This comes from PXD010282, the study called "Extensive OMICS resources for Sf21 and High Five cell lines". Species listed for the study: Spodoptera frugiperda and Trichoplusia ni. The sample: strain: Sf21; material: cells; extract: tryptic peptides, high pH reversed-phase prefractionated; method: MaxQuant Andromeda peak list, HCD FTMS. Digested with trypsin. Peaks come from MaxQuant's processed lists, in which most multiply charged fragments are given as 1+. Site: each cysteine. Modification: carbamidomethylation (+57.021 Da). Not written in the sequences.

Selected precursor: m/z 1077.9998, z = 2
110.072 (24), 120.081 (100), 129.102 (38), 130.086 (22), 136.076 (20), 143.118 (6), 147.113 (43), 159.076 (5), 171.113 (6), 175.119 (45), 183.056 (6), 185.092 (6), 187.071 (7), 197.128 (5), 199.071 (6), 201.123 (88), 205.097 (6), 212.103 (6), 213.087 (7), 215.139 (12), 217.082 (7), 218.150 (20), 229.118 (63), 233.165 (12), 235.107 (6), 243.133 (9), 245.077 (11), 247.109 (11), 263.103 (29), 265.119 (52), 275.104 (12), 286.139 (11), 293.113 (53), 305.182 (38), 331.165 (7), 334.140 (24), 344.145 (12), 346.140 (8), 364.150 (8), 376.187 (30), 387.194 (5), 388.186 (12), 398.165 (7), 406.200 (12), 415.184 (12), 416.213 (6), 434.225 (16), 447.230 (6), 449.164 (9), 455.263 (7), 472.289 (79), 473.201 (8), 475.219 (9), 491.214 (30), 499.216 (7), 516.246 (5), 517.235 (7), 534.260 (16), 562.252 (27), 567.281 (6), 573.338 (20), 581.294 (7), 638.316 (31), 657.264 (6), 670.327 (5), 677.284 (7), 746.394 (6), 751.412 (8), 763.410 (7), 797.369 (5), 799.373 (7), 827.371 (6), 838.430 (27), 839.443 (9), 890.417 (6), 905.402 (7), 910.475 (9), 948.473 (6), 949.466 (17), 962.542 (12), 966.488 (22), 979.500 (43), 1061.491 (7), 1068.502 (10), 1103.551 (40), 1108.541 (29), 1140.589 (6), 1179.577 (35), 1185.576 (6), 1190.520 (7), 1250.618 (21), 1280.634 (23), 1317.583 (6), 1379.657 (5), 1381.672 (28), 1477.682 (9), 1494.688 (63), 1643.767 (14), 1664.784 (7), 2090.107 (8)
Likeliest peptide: DLFDAVDEFHQSLGFESAK
Confidence in the match: near certain
Could also be: none close
Error: -2.6 ppm
Explained intensity: 56%
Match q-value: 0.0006
Neutral mass: 2153.985 Da
Order taken from the database: D1-L2, S12-L13
Fragment annotation:
mz,ion
120.081,F immonium
201.123,a2
1494.688,y13
229.118,b2
147.113,y1
1103.551,y10
129.102,y1-18
305.182,y3
638.316,y6
376.187,b3
491.214,b4
263.103,int(FD)
838.430,y8
562.252,b5
334.140,int(FDA)
110.072,H immonium
130.086,y1-17
966.488,y9
1250.618,y11
218.150,y2
949.466,y9-17
434.225,y4
534.260,a5
415.184,int(AVDE)
344.145,int(VDE)
245.077,int(DE)
286.139,int(DAV)
346.140,int(FES-18)
473.201,b4-18
364.150,int(FES)
217.082,int(ES)
1664.784,y15
581.294,y5
187.071,int(DA)
199.071,int(ES-18)
1317.583,b11
235.107,int(FD-28)
171.113,int(AV)
948.473,y9-18
143.118,int(AV-28)
890.417,y16^2
205.097,int(GF)
416.213,y4-18
1379.657,y12
159.076,int(SA)